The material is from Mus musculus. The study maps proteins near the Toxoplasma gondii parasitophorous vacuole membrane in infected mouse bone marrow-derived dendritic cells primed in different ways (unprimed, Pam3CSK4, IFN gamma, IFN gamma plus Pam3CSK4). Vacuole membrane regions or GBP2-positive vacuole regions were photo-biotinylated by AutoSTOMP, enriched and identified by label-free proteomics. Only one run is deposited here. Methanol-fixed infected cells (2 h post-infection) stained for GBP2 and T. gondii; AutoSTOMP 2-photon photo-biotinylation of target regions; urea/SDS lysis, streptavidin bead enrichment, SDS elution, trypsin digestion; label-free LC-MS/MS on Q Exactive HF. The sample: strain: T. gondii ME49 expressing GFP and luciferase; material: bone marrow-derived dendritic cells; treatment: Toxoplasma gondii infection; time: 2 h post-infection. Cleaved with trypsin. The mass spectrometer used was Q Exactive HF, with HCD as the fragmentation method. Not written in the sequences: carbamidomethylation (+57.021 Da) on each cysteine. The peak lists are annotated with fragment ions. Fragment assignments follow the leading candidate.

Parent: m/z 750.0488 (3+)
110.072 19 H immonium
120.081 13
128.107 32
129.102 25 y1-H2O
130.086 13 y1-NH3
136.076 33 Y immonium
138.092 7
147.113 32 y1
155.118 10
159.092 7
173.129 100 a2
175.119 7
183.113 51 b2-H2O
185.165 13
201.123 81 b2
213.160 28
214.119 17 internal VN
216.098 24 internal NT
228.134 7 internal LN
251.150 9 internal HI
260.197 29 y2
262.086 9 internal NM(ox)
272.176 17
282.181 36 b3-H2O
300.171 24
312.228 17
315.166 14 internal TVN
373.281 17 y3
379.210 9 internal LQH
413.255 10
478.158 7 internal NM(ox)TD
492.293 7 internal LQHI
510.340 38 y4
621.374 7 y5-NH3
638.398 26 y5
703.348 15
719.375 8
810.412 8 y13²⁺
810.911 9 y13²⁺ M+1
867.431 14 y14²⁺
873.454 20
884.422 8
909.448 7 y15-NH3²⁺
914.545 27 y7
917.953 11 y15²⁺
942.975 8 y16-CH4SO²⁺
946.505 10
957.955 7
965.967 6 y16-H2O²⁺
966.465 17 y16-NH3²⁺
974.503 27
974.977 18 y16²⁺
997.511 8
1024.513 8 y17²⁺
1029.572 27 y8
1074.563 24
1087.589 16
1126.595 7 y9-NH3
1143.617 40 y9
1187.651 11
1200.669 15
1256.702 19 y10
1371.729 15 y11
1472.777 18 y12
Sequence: VTVNTNM(ox)TDLNDYLQHILK (0.99)
Modifications: oxidation on M7
Elemental formula: C97H158N26O33S
Theoretical neutral mass: 2247.1205 Da
Matched intensity: 71%
Bonds covered: 16 of 18
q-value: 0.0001
Observed mass: 2247.125 Da
Stretches of unproven order: V1-T2, Y13-L14
Likely also present: WLLLTGISAQQNR, charge 2, m/z 750.42; its peaks: y1 175.119, b2 300.171, b3 413.255, y6 703.348, y8 873.454, y9 974.503, y10 1087.589, y11 1200.669